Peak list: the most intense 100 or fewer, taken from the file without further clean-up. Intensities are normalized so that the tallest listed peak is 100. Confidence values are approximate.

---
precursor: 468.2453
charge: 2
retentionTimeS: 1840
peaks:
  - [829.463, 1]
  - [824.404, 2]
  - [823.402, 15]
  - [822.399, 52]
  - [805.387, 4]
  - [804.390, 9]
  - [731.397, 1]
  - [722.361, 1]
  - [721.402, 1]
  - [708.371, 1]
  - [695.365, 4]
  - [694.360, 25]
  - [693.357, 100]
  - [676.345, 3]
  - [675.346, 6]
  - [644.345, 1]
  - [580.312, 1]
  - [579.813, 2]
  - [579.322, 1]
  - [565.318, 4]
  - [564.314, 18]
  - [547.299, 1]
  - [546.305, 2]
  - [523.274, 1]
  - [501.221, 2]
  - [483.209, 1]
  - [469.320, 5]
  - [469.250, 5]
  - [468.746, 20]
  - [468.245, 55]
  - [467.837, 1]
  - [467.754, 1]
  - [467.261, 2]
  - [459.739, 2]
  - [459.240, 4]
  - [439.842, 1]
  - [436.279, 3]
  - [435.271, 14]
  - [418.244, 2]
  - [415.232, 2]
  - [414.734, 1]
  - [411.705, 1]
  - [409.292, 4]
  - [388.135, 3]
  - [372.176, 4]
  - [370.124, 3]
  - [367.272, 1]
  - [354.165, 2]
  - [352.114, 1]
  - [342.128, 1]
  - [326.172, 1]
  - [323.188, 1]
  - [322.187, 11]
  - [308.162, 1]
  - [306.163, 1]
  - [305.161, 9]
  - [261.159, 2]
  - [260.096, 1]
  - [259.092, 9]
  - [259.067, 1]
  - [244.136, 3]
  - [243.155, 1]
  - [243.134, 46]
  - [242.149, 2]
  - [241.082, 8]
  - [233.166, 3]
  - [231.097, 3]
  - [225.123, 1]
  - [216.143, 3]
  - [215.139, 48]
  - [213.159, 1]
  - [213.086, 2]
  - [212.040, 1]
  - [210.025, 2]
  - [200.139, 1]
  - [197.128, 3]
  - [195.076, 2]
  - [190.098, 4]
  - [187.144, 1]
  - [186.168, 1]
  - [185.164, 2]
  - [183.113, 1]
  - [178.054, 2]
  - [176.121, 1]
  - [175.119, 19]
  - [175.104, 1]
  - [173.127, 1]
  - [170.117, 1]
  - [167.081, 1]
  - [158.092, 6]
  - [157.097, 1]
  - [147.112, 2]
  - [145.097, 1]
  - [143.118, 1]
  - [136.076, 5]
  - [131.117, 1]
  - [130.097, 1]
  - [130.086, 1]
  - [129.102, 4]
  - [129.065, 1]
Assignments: 175.119 -> y1 +R | 322.187 -> y2 +F | 435.271 -> y3 +L | 564.314 -> y4 +E | 693.357 -> y5 +E | 822.399 -> y6 +E | 411.705 -> y6++ | 243.134 -> b2 +IE | 372.176 -> b3 +E | 501.221 -> b4 +E | 158.092 -> y1-NH3 | 305.161 -> y2-NH3 | 418.244 -> y3-NH3 | 546.305 -> y4-H2O | 675.346 -> y5-H2O | 804.390 -> y6-H2O | 225.123 -> b2-H2O | 354.165 -> b3-H2O | 483.209 -> b4-H2O | 215.139 -> a2 | 459.240 -> parent-H2O++ | 468.245 -> parent++ | 231.097 -> int. EE-CO | 233.166 -> int. LF-CO | 241.082 -> int. EE-H2O | 259.092 -> int. EE | 261.159 -> int. LF | 370.124 -> int. EEE-H2O | 388.135 -> int. EEE | 176.121 -> y1 isotope | 216.143 -> a2 isotope | 244.136 -> b2 isotope | 260.096 -> int. EE isotope | 306.163 -> y2-NH3 isotope | 323.188 -> y2 isotope | 436.279 -> y3 isotope | 459.739 -> parent-H2O++ isotope | 468.746 -> parent++ isotope | 469.250 -> parent++ 2nd isotope | 565.318 -> y4 isotope | 676.345 -> y5-H2O isotope | 694.360 -> y5 isotope | 695.365 -> y5 2nd isotope | 805.387 -> y6-H2O isotope | 823.402 -> y6 isotope | 824.404 -> y6 2nd isotope
Top candidate: IEEELFR (99%)
PTMs: none
Chemical formula: C42H66N10O14
Theoretical neutral mass: 934.4760 Da
Intensity explained: 88%
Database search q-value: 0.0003
From protein: GTP-binding nuclear protein Ran (ranB, Q554Y4)
Position in protein: 268-274
Precursor neutral mass: 934.476 Da
Residues the ladder does not order: none

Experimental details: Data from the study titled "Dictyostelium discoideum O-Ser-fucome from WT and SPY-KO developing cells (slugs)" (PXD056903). The analysed material came from Dictyostelium discoideum. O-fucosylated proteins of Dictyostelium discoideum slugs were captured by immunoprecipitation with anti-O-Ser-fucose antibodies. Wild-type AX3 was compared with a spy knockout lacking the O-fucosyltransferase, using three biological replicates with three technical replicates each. Sample details: strain: AX3; genotype: wild type; treatment: immunoprecipitation with anti-O-Ser-fucose antibody; extract: anti-FOS immunoprecipitate. Protease used: trypsin. Note that the data were acquired on Q Exactive Plus with HCD fragmentation.